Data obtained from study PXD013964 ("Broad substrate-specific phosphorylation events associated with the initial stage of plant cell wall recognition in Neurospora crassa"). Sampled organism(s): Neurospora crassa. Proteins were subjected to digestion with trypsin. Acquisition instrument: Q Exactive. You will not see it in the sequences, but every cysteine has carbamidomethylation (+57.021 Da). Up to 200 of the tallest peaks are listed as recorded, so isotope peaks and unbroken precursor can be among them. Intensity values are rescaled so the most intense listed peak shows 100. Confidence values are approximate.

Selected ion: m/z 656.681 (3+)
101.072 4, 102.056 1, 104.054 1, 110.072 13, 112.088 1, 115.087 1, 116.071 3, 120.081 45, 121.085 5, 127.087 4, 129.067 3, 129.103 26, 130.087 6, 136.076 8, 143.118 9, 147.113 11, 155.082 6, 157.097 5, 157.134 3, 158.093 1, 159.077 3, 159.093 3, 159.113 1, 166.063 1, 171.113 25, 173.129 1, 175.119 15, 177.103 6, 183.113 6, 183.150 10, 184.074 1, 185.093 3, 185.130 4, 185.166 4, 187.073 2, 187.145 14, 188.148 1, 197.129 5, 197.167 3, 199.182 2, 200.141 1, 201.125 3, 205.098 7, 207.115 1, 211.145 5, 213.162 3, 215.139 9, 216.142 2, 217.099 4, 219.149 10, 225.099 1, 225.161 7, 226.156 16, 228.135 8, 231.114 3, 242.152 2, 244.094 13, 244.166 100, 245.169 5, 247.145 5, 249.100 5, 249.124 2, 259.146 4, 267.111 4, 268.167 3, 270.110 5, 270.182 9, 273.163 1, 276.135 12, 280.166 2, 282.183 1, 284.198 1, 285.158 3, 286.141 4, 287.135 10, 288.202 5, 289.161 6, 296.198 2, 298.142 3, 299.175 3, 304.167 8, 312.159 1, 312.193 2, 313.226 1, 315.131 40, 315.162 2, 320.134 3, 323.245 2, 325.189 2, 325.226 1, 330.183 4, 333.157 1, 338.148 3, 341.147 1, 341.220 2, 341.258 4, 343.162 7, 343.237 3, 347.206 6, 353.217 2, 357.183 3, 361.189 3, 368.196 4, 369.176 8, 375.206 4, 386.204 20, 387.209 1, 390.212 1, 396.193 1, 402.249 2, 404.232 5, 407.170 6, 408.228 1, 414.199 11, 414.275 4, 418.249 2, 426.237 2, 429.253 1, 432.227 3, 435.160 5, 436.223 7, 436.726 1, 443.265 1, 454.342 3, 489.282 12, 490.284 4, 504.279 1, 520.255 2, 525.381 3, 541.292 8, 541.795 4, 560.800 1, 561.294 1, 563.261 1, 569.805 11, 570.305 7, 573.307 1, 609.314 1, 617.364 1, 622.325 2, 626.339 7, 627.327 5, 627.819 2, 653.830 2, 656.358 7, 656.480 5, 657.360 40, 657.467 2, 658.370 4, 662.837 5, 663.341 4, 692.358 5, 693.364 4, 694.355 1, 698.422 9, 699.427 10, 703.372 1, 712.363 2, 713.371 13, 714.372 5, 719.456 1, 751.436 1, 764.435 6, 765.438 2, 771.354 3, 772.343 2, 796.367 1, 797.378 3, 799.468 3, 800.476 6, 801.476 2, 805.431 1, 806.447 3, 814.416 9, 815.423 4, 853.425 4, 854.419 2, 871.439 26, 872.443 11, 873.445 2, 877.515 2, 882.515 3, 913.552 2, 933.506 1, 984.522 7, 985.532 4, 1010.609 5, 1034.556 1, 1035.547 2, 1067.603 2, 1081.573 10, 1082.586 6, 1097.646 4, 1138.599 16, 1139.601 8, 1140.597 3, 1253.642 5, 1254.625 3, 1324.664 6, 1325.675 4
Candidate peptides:
- IGVAGFVADGPLGTSHSNLR (0.99)
Chemical formula: C86H138N26O27; Calculated mass: 1967.0225 Da; Bonds covered: 17 of 19; Taxon: Neurospora crassa; Order not fixed by the main ion series: I1-G2, G5-F6
Fragment matches:
y1: 175.12
y2: 288.20
y3: 402.25
y4: 489.28
y5: 626.34
y6: 713.37
y7: 814.42
y8: 871.44
y8++: 436.22
y10: 1081.57
y10++: 541.29
y11: 1138.60
y11++: 569.81
y12: 1253.64
y13: 1324.66
y13++: 662.84
y14++: 712.36
b2: 171.11
b3: 270.18
b4: 341.22
b11: 984.52
y1-NH3: 158.09
y5-NH3: 609.31
y8-H2O: 853.43
y11-H2O++: 560.80
y11-NH3++: 561.29
y13-H2O++: 653.83
y14-H2O++: 703.37
a2: 143.12
a4: 313.23
GVA internal: 228.14
ADG internal: 244.09
GPL internal: 268.17
DGP internal: 270.11
AGF internal: 276.14
GVAG internal: 285.16
VAD internal: 286.14
GFV internal: 304.17
GPLG internal: 325.19
ADGP internal: 341.15
VADG internal: 343.16
VAGF internal: 375.21
imm H: 110.07
imm R-NH3: 112.09
imm F: 120.08
imm F 13C: 121.09
y8++ 13C: 436.73
y4 13C: 490.28
y10++ 13C: 541.80
y11++ 13C: 570.31
y13++ 13C: 663.34
y6 13C: 714.37
y7 13C: 815.42
y8 13C: 872.44
y8 13C2: 873.45
b11 13C: 985.53
y11 13C: 1139.60
y11 13C2: 1140.60
y13 13C: 1325.68